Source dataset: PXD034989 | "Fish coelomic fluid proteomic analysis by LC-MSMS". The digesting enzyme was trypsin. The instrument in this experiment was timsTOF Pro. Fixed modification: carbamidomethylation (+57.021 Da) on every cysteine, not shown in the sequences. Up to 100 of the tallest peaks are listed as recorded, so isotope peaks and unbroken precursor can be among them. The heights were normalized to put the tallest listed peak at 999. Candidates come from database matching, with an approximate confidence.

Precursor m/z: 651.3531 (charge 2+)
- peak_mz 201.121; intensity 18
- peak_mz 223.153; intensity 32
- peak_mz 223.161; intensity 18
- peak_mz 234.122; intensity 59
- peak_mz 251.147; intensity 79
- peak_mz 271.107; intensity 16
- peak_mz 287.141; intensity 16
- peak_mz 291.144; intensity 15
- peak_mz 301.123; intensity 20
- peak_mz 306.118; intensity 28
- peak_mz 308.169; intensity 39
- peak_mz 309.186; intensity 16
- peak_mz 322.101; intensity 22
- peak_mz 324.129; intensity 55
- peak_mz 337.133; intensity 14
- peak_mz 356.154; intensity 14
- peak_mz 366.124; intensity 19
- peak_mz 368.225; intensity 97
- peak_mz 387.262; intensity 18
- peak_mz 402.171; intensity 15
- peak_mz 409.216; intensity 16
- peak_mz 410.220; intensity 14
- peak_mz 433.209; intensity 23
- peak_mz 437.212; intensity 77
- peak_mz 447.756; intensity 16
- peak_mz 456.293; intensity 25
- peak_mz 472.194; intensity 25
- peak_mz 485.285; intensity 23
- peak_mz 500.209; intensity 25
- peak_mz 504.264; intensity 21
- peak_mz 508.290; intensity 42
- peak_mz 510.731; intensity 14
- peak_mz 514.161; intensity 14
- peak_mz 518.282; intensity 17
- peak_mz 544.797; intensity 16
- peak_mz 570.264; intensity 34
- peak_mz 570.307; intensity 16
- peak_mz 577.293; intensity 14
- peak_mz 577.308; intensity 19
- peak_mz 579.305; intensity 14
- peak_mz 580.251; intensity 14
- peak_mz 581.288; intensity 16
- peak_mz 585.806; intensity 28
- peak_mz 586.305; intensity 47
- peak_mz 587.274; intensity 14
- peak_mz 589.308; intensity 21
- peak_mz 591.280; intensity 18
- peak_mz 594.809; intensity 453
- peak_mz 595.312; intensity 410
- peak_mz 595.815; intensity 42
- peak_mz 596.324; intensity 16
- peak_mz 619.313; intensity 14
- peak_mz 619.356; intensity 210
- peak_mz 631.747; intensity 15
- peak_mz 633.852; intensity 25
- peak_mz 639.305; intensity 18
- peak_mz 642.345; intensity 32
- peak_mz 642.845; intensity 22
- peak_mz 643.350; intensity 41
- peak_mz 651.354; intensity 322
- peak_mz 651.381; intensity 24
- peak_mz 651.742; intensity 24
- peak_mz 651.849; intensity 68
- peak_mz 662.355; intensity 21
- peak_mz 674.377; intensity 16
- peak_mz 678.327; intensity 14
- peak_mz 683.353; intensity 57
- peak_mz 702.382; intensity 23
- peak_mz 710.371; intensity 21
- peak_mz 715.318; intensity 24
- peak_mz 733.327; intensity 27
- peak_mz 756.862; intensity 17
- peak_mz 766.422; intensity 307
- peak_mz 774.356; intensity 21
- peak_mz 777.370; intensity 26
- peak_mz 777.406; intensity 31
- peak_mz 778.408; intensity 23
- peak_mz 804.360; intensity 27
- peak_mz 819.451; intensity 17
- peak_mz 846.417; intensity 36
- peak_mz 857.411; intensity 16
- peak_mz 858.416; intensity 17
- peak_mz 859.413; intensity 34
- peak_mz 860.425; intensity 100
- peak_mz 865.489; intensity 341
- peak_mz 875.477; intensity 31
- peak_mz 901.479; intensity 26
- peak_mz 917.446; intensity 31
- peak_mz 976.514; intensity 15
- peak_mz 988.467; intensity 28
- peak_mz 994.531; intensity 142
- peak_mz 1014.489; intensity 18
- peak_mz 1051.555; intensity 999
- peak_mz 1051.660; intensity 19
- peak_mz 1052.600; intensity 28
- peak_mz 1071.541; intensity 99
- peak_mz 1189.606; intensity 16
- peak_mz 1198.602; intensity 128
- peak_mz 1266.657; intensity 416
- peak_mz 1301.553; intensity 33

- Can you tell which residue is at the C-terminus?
  Residue: arginine (R).

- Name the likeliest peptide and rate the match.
  LHGEVFYAPIR - firm, 99%

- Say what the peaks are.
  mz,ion
456.293,y4
619.356,y5
766.422,y6
865.489,y7
994.531,y8
1051.555,y9
594.809,y10^2+
251.147,b2
308.169,b3
437.212,b4
683.353,b6
846.417,b7
917.446,b8
1014.489,b9
368.225,y3-NH3
976.514,y8-H2O
585.806,y10-H2O^2+
586.305,y10-NH3^2+
518.282,b5-H2O
223.153,a2
409.216,a4
642.345,precursor-H2O^2+
651.354,precursor^2+
306.118,int. HGE-H2O
324.129,int. HGE
433.209,int. GEVF
595.312,y10^2+ 13C
595.815,y10^2+ 13C2
642.845,precursor-H2O^2+ 13C

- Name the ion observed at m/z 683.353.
  At m/z 683.353: b6, corresponding to the first 6 residues (LHGEVF), charge 1+.

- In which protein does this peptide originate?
  Versican core protein (vcanb, A0ABM3CH16, Salmo salar), residues 256 to 266.